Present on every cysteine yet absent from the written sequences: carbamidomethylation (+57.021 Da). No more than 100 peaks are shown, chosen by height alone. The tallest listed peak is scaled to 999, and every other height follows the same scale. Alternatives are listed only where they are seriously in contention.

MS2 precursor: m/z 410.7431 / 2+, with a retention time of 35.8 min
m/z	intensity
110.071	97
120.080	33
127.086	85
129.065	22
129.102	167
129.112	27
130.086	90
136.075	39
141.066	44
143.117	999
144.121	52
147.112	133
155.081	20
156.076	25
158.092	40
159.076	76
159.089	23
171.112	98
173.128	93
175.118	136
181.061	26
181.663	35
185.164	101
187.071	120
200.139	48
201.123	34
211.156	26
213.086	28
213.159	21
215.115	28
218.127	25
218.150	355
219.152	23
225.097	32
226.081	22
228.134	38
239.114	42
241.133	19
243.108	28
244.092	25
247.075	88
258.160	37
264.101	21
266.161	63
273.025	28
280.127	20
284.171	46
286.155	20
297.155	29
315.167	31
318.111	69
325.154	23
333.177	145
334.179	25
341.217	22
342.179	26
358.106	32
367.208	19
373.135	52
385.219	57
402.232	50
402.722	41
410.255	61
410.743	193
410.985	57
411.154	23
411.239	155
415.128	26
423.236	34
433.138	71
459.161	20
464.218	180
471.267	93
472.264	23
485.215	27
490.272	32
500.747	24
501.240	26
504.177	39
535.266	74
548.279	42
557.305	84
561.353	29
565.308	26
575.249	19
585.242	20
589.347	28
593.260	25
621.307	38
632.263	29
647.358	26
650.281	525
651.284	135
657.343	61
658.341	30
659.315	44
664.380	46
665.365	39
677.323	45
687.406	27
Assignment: RVSFVGR
Assignment confidence: 90%
Other candidates: n/a
Formula: C36H61N13O9 | Intensity explained: 11% | Bond coverage: 5 of 6 | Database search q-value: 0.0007 | Species: Mycobacterium tuberculosis | Residues whose order the peaks leave open: S3-F4
Fragment annotation: 120.080: imm(F); 129.112: a1; 158.092: y1-NH3; 175.118: y1; 215.115: y2-NH3; 315.167: b6-NH3++; 402.232: parent-NH3++; 410.743: parent++; 490.272: b4; 548.279: y5-NH3; 561.353: a5; 565.308: y5; 589.347: b5; 647.358: y6-NH3; 664.380: y6
Probable second peptide in the scan: GLGEMDAK (2+), giving 147.112: y1; 171.112: b2; 218.150: y2; 228.134: b3; 333.177: y3; 464.218: y4; 593.260: y5; 650.281: y6

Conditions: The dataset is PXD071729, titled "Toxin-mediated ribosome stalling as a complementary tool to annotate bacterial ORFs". The analysed material came from Mycobacterium tuberculosis H37Rv. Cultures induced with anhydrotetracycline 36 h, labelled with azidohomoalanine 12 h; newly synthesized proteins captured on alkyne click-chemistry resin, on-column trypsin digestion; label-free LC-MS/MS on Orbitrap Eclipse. The protein sample was treated with trypsin for digestion. For these measurements the instrument was Orbitrap Eclipse.